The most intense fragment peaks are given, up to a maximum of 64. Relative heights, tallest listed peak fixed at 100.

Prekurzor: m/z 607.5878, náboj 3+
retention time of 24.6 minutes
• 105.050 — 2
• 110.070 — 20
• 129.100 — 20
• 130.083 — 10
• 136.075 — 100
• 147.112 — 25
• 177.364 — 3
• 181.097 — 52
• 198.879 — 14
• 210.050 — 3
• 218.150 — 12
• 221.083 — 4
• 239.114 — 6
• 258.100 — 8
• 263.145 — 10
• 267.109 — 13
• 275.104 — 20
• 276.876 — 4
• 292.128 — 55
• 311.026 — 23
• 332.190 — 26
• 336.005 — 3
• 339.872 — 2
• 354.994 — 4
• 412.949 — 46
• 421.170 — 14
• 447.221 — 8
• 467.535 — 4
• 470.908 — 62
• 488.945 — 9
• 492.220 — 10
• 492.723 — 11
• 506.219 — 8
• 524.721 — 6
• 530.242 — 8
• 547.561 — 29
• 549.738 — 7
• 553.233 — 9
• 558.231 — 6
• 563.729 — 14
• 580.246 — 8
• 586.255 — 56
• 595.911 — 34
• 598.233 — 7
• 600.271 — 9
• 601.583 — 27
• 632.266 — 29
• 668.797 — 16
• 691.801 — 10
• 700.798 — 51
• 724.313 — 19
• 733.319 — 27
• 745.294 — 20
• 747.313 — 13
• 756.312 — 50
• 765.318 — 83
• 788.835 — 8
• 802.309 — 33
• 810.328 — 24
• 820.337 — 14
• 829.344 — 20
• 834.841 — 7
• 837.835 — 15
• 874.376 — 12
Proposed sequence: YQEHTNTHDM(ox)TDNAK
Match confidence: 0.99
Mods: oxidation on M10
Chemical formula: C73H109N23O30S
Mass error: -0.9 ppm
Intensity explained: 67%
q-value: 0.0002
Order not fixed by the main ion series: T5-N6, M10-T11
Marked peaks: 110.070 imm(H), 136.075 imm(Y), 147.112 y1, 218.150 y2, 239.114 internal HT, 267.109 internal EH, 275.104 b2-NH3, 292.128 b2, 332.190 y3, 421.170 b3, 447.221 y4, 467.535 y12+++, 492.723 y9-CH4SO++, 506.219 b8++, 524.721 y9++, 553.233 y14+++, 558.231 b4, 563.729 b9++, 586.255 p-CH4SO+++, 600.271 y11-CH4SO++, 601.583 p-H2O+++, 632.266 y11++, 668.797 y12-CH4SO++, 691.801 y12-H2O++, 700.798 y12++, 733.319 y13-CH4SO++, 745.294 b12++, 756.312 y13-H2O++, 765.318 y13++, 802.309 b13++, 810.328 y7, 820.337 y14-H2O++, 829.344 y14++, 837.835 b14++, 874.376 b7

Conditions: Material from Heligmosomoides polygyrus bakeri was analysed. Recorded for this sample: material: excretory-secretory products; time: L4 stage (6 days post infection). Protein cleavage by trypsin. Acquisition was done on LTQ Orbitrap Elite.